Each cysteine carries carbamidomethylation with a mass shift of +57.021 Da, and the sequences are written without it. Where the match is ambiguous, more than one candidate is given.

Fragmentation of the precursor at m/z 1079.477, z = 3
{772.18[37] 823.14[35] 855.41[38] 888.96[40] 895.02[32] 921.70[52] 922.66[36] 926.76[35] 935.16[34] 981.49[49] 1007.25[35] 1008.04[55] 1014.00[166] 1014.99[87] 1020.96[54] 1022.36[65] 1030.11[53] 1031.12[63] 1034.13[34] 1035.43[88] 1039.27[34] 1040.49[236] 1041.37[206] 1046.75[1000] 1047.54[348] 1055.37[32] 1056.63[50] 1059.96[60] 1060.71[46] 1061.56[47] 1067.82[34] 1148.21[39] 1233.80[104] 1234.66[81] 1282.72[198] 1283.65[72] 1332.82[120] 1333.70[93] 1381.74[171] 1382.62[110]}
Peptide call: GDGGSTPTPGDSLQNPDTAS(ph)EALSEPESQRR 35%; else GDGGSTPTPGDSLQNPDTASEALSEPES(ph)QRR 20%; else GDGGSTPTPGDSLQNPDT(ph)ASEALSEPESQRR 15%; else GDGGSTPTPGDSLQNPDTASEALS(ph)EPESQRR 10%; else something unlisted 20%
Too few site-determining ions to place the modification firmly.
Fragment ions (first sequence): 935.16: y17-98^2+, 1046.75: p-98^3+, 1148.21: y20^2+, 1233.80: y23-98^2+ or y22^2+, 1282.72: y23^2+, 1332.82: y25-98^2+ or y24^2+, 1381.74: y25^2+

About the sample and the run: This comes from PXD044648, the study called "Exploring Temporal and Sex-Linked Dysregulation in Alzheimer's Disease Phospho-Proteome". Sample source (organism): Mus musculus. Global hippocampal phosphoproteome profiling of the 5XFAD familial Alzheimer's disease mouse model versus wild-type mice across three ages (three, six and nine months) with equal numbers of males and females. These runs belong to the nine-month time point. Conditions of this sample: material: hippocampus; time: 9 months of age; extract: TiO2-enriched phosphopeptides. Cleavage enzyme: trypsin. Instrument: LTQ Orbitrap Elite; fragmentation: CID. Fragment tolerance: 0.5 m/z.